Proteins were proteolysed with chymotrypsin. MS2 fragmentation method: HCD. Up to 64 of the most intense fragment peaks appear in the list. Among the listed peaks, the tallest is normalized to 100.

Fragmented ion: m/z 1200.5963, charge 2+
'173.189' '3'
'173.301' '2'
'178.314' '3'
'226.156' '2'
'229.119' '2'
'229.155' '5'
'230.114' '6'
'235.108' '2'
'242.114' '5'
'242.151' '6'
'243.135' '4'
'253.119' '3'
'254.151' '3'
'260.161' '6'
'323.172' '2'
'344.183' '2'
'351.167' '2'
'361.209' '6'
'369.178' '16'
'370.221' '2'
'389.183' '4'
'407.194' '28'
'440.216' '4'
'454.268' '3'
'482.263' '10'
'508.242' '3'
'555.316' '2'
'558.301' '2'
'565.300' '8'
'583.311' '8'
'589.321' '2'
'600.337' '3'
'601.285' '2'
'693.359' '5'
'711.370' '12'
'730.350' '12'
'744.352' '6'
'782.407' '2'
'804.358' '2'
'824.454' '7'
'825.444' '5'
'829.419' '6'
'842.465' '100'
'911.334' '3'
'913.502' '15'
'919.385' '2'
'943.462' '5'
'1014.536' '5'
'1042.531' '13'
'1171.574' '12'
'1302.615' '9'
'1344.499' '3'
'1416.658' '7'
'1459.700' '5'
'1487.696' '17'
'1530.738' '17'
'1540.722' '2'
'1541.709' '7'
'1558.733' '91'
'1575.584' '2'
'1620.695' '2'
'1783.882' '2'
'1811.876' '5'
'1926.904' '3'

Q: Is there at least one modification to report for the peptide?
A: No reportable modification.

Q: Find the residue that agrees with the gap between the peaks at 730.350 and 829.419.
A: The gap equals 99.069 and corresponds to valine (V), which has a residue mass of 99.068.

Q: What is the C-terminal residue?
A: L/I = leucine or isoleucine.

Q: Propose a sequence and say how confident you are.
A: RNVSTGDVNVEMNAAPGVDLTQL
Assignment confidence: 99%

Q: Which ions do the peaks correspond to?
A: y2 (260.16), y3 (361.21), y5 (589.32), y8 (842.47), y9 (913.50), b3 (370.22), b5 (558.30), b7 (730.35), b8 (829.42), b9 (943.46), b10 (1042.53), b11 (1171.57), b12 (1302.62), b13 (1416.66), b14 (1487.70), b14^2 (744.35), b15 (1558.73), b18 (1811.88), b19 (1926.90), y2-H2O (242.15), y2-NH3 (243.14), y3-NH3 (344.18), y8-H2O (824.45), y8-NH3 (825.44), b15-H2O (1540.72), b15-NH3 (1541.71), a10 (1014.54), a14 (1459.70), a15 (1530.74), a18 (1783.88), int. VE (229.12), int. TQ (230.11), int. PGV (254.15), int. PGVD (369.18), int. PGVDL (482.26), int. PGVDLT (583.31)

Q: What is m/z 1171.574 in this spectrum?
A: m/z 1171.574 corresponds to b11, i.e. the first 11 residues (RNVSTGDVNVE), charge 1+.

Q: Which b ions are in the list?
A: b3, b5, b7, b8, b9, b10, b11, b12, b13, b14, b15, b18 and b19.